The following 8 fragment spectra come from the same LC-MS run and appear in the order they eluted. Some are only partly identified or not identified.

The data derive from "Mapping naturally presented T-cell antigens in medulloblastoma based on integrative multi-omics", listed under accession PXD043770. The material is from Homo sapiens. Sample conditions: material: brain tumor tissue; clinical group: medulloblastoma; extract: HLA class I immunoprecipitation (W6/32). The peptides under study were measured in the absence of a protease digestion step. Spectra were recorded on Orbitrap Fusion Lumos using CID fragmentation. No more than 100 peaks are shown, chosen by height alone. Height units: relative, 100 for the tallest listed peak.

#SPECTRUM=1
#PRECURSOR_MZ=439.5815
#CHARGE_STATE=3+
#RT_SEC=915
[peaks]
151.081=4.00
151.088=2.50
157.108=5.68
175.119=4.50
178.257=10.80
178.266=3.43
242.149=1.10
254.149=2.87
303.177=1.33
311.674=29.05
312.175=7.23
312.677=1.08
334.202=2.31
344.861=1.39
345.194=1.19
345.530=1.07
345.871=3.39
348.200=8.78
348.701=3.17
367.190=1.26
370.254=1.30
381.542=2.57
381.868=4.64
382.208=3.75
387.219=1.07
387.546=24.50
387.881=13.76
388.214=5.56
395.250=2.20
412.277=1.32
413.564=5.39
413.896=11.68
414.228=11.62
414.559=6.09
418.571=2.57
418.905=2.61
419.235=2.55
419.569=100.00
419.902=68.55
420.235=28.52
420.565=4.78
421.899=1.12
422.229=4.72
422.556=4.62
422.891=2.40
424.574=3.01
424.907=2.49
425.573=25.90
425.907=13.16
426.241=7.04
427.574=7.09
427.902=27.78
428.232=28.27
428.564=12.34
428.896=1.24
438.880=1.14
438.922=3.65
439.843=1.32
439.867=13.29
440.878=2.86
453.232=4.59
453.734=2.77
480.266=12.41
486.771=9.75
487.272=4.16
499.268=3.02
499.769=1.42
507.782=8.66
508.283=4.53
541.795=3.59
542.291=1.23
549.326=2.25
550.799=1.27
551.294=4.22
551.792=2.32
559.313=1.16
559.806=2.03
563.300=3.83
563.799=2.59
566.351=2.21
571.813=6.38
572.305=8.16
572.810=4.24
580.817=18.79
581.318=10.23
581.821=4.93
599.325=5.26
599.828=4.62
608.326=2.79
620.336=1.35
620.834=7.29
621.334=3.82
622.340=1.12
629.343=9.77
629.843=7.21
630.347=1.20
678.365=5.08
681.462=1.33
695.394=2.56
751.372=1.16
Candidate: RVRPGEYRQR
Confidence: almost certain, 99%
PTMs: none; Formula: C55H93N23O15; Share of listed intensity explained: 27%; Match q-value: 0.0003
Peak labels: 157.108 [y1-H2O], 175.119 [y1], 303.177 [y2], 311.674 [y4++], 312.175 [y4++ M+1], 312.677 [y4++ M+2], 348.200 [b6++], 348.701 [b6++ M+1], 367.190 [y5-H2O++], 387.546 [y9+++], 387.881 [y9+++ M+1], 388.214 [y9+++ M+2], 395.250 [b3-NH3], 412.277 [b3], 453.232 [y7++], 453.734 [y7++ M+1], 499.268 [b8-NH3++], 499.769 [b8-NH3++ M+1], 507.782 [b8++], 508.283 [b8++ M+1], 549.326 [b5-NH3], 563.300 [b9-NH3++], 563.799 [b9-NH3++ M+1], 566.351 [b5], 571.813 [b9++], 572.305 [y9-NH3++], 572.810 [y9-NH3++ M+1], 580.817 [y9++], 581.318 [y9++ M+1], 581.821 [y9++ M+2], 678.365 [b6-NH3], 695.394 [b6]

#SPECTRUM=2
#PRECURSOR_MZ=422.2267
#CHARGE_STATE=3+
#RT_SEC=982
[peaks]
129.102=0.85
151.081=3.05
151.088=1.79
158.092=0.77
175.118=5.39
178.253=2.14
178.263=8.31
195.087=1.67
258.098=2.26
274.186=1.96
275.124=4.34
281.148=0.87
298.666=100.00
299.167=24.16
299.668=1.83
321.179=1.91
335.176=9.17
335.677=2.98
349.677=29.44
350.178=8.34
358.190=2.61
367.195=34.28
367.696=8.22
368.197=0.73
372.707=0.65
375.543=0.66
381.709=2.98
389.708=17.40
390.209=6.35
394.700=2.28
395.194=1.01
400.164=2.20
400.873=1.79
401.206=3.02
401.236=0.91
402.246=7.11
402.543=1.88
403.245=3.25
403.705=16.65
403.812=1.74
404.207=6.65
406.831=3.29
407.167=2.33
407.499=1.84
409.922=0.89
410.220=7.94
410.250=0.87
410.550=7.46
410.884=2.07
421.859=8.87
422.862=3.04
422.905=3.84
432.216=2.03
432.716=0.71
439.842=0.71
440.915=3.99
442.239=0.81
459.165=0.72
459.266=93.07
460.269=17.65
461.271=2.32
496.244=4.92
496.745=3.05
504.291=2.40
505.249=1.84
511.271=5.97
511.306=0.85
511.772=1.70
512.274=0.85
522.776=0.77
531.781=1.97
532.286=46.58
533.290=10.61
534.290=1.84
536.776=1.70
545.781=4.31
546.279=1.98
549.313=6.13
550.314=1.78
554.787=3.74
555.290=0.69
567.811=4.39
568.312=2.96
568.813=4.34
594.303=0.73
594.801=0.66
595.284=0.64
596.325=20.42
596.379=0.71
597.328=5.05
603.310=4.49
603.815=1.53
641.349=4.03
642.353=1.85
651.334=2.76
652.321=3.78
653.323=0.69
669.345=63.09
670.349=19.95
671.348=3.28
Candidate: RVFEHHGQVR
Confidence: almost certain, 99%
PTMs: none; Formula: C55H85N21O14; Share of listed intensity explained: 74%; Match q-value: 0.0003
Peak labels: 158.092 [y1-NH3], 175.118 [y1], 195.087 [HG internal], 274.186 [y2], 275.124 [HH internal], 298.666 [y5++], 299.167 [y5++ M+1], 299.668 [y5++ M+2], 335.176 [b5++], 335.677 [b5++ M+1], 367.195 [y6++], 367.696 [y6++ M+1], 368.197 [y6++ M+2], 394.700 [b6-H2O++], 395.194 [b6-NH3++], 402.246 [y3], 403.705 [b6++], 404.207 [b6++ M+1], 432.216 [b7++], 432.716 [b7++ M+1], 442.239 [y4-NH3], 459.266 [y4], 460.269 [y4 M+1], 461.271 [y4 M+2], 496.244 [b8++], 496.745 [b8++ M+1], 504.291 [a4], 505.249 [y8++], 532.286 [b4], 533.290 [b4 M+1], 534.290 [b4 M+2], 536.776 [b9-H2O++], 545.781 [b9++], 546.279 [b9++ M+1], 554.787 [y9++], 555.290 [y9++ M+1], 596.325 [y5], 597.328 [y5 M+1], 641.349 [a5], 642.353 [a5 M+1], 651.334 [b5-H2O], 652.321 [b5-NH3], 653.323 [b5-NH3 M+1], 669.345 [b5], 670.349 [b5 M+1], 671.348 [b5 M+2]

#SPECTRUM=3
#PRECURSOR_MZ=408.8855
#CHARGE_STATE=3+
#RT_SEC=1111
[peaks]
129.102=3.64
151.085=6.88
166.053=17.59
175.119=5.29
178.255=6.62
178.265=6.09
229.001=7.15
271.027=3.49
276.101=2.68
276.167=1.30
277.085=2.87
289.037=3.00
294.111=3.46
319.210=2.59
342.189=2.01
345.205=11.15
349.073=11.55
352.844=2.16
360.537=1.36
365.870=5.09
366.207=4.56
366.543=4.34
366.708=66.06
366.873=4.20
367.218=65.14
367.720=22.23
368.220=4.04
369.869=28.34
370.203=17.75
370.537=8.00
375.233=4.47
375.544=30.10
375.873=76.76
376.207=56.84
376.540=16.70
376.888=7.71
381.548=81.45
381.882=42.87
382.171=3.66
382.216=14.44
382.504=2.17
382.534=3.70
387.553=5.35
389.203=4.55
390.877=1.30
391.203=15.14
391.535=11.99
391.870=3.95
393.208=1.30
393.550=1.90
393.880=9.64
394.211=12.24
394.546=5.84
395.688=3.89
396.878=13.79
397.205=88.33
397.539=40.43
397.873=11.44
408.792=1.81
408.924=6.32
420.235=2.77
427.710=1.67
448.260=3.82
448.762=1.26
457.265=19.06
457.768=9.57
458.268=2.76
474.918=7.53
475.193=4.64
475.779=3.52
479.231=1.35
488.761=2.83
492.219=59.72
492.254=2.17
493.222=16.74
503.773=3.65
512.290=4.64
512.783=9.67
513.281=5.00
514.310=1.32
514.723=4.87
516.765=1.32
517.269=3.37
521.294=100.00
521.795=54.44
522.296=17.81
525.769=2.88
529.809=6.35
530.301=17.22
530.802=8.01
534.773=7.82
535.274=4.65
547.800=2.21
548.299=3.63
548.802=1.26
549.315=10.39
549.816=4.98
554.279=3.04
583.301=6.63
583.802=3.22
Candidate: RGYDTTRVTR
Confidence: highly likely, 95%
PTMs: none; Formula: C50H85N19O17; Share of listed intensity explained: 15%; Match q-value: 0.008
Peak labels: 175.119 [y1], 276.167 [y2], 367.218 [y6++], 367.720 [y6++ M+1], 368.220 [y6++ M+2], 375.233 [y3], 475.193 [b4-NH3], 492.219 [b4], 493.222 [b4 M+1], 514.310 [y4-NH3], 516.765 [b9-H2O++], 525.769 [b9++], 534.773 [y9++], 535.274 [y9++ M+1]

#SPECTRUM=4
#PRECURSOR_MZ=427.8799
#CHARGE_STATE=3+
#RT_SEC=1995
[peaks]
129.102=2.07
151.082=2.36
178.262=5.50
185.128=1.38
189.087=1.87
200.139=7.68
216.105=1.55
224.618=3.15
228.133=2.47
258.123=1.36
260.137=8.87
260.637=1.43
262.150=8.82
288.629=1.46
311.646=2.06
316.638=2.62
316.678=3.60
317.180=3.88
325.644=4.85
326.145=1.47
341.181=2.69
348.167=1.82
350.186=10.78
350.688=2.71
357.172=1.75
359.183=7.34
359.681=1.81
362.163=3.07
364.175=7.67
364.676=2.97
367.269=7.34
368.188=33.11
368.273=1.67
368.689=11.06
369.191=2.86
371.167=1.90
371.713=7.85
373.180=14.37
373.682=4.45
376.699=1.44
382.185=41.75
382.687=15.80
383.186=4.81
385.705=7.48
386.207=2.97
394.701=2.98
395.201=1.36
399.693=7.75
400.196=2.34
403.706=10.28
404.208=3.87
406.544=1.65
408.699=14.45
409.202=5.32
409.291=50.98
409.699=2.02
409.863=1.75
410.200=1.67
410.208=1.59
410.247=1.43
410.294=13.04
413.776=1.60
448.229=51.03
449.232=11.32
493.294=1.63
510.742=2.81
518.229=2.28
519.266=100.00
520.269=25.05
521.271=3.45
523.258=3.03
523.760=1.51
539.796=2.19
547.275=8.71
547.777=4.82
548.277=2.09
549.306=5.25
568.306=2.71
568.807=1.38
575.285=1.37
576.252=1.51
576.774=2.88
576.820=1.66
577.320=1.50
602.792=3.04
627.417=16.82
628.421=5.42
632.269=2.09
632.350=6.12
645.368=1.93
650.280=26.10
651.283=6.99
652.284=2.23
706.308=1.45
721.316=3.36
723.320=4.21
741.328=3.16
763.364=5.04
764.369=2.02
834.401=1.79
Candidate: M(ox)DAKSTLAWSR
Confidence: more likely than not, 75%
Peak labels: 185.128 [LA internal], 189.087 [ST internal], 200.139 [AK internal], 216.105 [y3-NH3++], 224.618 [y3++], 258.123 [AW internal], 260.137 [y4++], 260.637 [y4++ M+1], 262.150 [y2], 316.638 [b6-H2O++], 316.678 [y5++], 317.180 [KST internal], 325.644 [b6++], 326.145 [b6++ M+1], 373.180 [b7-H2O++], 373.682 [b7-H2O++ M+1], 382.185 [b7++], 382.687 [b7++ M+1], 383.186 [b7++ M+2], 406.544 [precursor-CH4SO+++], 408.699 [b8-H2O++], 409.202 [b8-H2O++ M+1], 448.229 [y3], 449.232 [y3 M+1], 510.742 [b9++], 519.266 [y4], 520.269 [y4 M+1], 521.271 [y4 M+2], 632.269 [b6-H2O], 632.350 [y5], 650.280 [b6], 651.283 [b6 M+1], 652.284 [b6 M+2], 763.364 [b7], 764.369 [b7 M+1], 834.401 [b8]

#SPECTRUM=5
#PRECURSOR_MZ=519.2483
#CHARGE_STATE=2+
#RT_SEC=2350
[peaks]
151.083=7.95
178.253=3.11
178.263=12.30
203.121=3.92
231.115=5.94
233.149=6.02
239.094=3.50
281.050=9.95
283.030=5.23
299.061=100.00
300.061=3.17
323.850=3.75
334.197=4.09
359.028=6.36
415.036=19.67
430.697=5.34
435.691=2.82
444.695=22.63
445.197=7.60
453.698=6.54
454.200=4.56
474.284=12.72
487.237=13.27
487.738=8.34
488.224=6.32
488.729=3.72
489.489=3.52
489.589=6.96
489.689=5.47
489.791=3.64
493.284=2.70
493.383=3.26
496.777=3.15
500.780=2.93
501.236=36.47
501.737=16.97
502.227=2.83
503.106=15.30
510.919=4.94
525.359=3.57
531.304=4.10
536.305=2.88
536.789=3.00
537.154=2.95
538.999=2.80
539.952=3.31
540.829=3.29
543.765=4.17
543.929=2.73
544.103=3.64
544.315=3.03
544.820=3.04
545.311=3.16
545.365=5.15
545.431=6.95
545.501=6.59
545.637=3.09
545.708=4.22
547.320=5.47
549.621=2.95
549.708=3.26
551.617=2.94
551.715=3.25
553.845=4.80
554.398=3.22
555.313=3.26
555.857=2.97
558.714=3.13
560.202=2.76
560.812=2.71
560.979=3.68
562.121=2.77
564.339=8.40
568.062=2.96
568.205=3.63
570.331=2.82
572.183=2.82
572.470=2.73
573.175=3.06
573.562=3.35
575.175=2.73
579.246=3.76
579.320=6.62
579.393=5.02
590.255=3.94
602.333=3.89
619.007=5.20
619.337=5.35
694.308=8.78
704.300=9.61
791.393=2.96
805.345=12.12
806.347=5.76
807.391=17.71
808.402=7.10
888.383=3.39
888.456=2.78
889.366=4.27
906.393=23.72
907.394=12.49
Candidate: YPNQSNTTL
Confidence: highly likely, 90%
PTMs: none; Formula: C44H68N12O17; Share of listed intensity explained: 12%; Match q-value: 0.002
Peak labels: 233.149 [y2], 334.197 [y3], 590.255 [b5], 704.300 [b6], 805.345 [b7], 806.347 [b7 M+1], 888.383 [b8-H2O], 889.366 [b8-NH3], 906.393 [b8], 907.394 [b8 M+1]

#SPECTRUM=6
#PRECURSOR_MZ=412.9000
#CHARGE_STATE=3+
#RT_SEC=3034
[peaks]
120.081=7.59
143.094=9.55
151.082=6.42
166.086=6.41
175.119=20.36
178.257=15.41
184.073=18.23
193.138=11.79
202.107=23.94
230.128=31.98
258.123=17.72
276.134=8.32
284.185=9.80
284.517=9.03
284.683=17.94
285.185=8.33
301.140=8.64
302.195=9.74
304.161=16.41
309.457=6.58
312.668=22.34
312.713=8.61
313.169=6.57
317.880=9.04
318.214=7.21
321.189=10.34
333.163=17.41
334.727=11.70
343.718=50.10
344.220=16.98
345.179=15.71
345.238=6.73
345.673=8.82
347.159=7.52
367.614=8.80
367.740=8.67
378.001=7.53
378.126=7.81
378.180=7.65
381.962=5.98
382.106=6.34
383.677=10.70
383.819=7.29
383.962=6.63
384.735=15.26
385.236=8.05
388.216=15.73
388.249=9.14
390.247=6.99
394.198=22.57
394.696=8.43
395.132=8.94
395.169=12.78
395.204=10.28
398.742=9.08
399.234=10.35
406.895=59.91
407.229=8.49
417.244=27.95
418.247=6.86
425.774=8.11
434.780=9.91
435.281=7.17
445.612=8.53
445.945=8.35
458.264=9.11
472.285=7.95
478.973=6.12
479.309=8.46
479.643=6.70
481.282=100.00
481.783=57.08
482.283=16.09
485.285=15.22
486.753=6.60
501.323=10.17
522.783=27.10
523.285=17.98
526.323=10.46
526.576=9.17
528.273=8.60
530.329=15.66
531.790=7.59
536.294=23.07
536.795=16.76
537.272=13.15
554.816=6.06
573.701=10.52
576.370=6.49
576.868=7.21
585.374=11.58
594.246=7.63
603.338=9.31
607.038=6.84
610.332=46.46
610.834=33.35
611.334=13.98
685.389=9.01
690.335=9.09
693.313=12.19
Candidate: QFFQRILER
Confidence: almost certain, 99%
PTMs: none; Formula: C57H89N17O14; Share of listed intensity explained: 40%; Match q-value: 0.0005
Peak labels: 120.081 [imm(F)], 175.119 [y1], 258.123 [b2-H2O], 276.134 [b2], 304.161 [y2], 321.189 [y7+++], 343.718 [y5++], 344.220 [y5++ M+1], 345.179 [b5-H2O++], 345.673 [b5-NH3++], 398.742 [y6-H2O++], 399.234 [y3-H2O], 406.895 [precursor-H2O+++], 407.229 [precursor-H2O+++ M+1], 417.244 [y3], 418.247 [y3 M+1], 458.264 [b7-H2O++], 481.282 [y7++], 481.783 [y7++ M+1], 482.283 [y7++ M+2], 522.783 [b8-H2O++], 523.285 [b8-H2O++ M+1], 530.329 [y4], 531.790 [b8++], 554.816 [y8++], 690.335 [b5-NH3]

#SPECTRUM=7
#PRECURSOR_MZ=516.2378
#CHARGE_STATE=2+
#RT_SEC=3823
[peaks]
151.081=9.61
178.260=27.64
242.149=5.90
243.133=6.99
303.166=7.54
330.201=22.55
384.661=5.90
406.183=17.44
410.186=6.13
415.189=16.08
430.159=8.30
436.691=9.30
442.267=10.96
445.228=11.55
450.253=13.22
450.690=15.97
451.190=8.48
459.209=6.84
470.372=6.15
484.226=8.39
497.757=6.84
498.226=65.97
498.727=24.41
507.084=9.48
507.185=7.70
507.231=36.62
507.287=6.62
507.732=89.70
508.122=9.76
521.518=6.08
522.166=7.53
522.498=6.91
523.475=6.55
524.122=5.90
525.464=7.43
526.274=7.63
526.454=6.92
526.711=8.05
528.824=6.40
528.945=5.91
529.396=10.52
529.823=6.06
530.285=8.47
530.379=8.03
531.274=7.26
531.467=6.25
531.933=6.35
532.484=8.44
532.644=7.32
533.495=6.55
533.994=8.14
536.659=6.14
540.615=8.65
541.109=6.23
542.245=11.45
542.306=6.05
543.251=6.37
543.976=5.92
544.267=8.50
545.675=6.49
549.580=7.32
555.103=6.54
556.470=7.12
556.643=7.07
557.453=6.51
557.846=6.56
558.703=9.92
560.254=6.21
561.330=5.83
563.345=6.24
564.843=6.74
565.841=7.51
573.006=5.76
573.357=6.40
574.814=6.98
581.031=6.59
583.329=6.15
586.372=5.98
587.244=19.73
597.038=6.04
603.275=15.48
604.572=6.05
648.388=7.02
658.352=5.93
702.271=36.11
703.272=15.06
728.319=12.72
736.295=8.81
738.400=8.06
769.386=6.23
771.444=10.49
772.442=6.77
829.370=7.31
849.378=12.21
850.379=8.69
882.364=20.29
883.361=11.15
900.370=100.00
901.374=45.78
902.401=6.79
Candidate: SPTWDDPTL
Confidence: almost certain, 99%
PTMs: none; Formula: C46H66N10O17; Share of listed intensity explained: 30%; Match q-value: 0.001
Peak labels: 330.201 [y3], 445.228 [y4], 507.231 [precursor-H2O++], 542.245 [y5-H2O], 543.251 [y5-H2O M+1], 560.254 [y5], 587.244 [b5], 702.271 [b6], 703.272 [b6 M+1], 728.319 [y6-H2O], 829.370 [y7-H2O], 882.364 [b8-H2O], 883.361 [b8-H2O M+1], 900.370 [b8], 901.374 [b8 M+1]

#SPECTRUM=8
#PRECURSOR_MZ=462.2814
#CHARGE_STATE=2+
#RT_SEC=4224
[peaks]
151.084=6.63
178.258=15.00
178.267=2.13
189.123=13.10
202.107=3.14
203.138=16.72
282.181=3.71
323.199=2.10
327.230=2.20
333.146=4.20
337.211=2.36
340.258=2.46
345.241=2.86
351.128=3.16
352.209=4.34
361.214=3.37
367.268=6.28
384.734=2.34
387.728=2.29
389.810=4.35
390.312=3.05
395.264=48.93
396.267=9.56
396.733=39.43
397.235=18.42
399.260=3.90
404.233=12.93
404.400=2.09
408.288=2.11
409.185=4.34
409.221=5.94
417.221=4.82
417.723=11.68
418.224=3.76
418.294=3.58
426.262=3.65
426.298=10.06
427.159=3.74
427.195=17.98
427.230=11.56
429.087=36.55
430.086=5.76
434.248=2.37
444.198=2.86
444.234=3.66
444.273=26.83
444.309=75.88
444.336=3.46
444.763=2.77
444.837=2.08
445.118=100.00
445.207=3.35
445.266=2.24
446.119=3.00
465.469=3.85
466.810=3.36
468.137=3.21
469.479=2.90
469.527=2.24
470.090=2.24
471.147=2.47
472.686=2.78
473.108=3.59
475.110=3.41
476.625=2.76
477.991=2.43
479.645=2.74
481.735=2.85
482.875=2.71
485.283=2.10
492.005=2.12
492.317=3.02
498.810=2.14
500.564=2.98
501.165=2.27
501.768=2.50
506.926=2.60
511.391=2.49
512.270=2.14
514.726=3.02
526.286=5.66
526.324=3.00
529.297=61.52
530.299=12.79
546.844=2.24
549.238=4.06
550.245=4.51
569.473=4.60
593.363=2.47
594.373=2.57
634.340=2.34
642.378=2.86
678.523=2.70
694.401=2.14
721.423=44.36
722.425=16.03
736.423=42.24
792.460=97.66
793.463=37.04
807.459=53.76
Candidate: LPALPTQAL
Confidence: almost certain, 99%
PTMs: none; Formula: C43H74N10O12; Share of listed intensity explained: 34%; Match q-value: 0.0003
Peak labels: 203.138 [y2], 282.181 [b3], 367.268 [a4], 395.264 [b4], 396.267 [b4 M+1], 492.317 [b5], 512.270 [y5-NH3], 529.297 [y5], 530.299 [y5 M+1], 593.363 [b6], 642.378 [y6], 721.423 [b7], 722.425 [b7 M+1], 792.460 [b8], 793.463 [b8 M+1]